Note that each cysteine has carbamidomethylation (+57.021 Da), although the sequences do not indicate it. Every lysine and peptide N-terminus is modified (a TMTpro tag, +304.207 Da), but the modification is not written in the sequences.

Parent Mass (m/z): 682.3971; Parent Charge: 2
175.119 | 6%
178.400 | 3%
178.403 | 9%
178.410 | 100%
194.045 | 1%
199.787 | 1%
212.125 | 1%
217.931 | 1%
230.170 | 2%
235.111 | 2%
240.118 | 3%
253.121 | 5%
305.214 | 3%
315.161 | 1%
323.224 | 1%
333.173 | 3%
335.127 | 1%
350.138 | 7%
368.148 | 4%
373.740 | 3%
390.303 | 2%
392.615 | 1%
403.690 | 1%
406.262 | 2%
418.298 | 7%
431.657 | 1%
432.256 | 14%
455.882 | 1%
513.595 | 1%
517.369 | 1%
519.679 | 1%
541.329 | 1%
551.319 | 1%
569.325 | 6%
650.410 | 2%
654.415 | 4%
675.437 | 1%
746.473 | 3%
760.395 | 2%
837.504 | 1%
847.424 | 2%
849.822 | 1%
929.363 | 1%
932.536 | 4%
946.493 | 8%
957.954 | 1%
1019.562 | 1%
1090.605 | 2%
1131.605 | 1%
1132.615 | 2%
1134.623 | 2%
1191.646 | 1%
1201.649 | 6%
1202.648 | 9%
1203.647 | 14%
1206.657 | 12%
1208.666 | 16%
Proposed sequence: IVSAAADSAVR (99%)
Chemical formula: C52[13C]7H103N15[15N]2O19
Calculated monoisotopic mass: 1362.7792 Da
Precursor mass error: +0.4 ppm
Share of listed intensity explained: 19%
Backbone bonds with an ion: 9 of 10
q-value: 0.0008
From protein: Elongator complex protein 2 (ELP2, Q6IA86)
Precursor neutral mass: 1362.780 Da
Order not shown by the fragments: A6-D7
Assigned peaks:
175.119 y1
305.214 cleaved tag
390.303 a1
418.298 b1
432.256 y4
517.369 b2
675.437 b4
746.473 b5
760.395 y8
847.424 y9
932.536 b7
946.493 y10
1019.562 b8
1090.605 b9

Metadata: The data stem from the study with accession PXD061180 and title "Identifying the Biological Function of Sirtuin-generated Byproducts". Origin (species): Homo sapiens. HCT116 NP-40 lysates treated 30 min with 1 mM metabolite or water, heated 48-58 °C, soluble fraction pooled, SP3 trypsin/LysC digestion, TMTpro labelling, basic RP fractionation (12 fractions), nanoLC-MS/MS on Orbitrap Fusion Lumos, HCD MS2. Sample details: strain: HCT116; material: cell lysate; extract: soluble fraction after 48-58 °C heat gradient; multiplexed treatments: water control, O-acetyl-ADP-ribose, ADP-ribose, nicotinamide, NAD, AMP (1 mM each). Digestion was done with trypsin. The fragmentation method was HCD, and the measurements were made on Orbitrap Fusion Lumos.